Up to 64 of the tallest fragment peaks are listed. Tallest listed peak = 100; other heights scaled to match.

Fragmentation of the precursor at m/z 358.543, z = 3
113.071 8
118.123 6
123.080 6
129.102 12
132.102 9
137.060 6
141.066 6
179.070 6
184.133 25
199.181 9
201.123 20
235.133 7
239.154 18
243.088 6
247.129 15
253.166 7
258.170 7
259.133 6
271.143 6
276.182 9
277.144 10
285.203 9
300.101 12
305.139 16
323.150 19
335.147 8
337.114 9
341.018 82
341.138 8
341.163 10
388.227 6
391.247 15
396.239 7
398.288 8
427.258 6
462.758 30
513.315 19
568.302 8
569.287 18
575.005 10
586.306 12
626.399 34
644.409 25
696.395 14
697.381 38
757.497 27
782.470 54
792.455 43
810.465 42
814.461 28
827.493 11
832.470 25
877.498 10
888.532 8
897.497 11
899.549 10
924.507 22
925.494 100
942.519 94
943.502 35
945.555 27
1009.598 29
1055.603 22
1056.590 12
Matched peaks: 132.102 y1 | 247.129 y2 | 285.203 internal-RK | 300.101 b3-NH3 | 398.288 internal-LRK | 462.758 b8-H2O++ | 513.315 internal-RKLD | 568.302 b5-H2O | 569.287 b5-NH3 | 626.399 y5-H2O | 644.409 y5 | 696.395 b6-H2O | 697.381 b6-NH3 | 757.497 y6 | 810.465 b7-NH3 | 827.493 b7 | 888.532 y7 | 924.507 b8-H2O | 925.494 b8-NH3 | 942.519 b8 | 945.555 y8
Proposed peptide: QGMLRKLDI
Confidence in the match: confident
Other candidates: none close
Mods: none | Monoisotopic mass: 1072.6063 Da | Intensity explained: 46% | Protein match: Induced myeloid leukemia cell differentiation protein Mcl-1 (MCL1, Q07820) | Taxon: Homo sapiens | Measured neutral mass: 1072.607 Da | Order taken from the database: R5-L7

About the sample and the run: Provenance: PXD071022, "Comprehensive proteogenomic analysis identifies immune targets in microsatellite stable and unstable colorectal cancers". The sample was prepared from Homo sapiens. Protease: none. Instrument used: Orbitrap Ascend.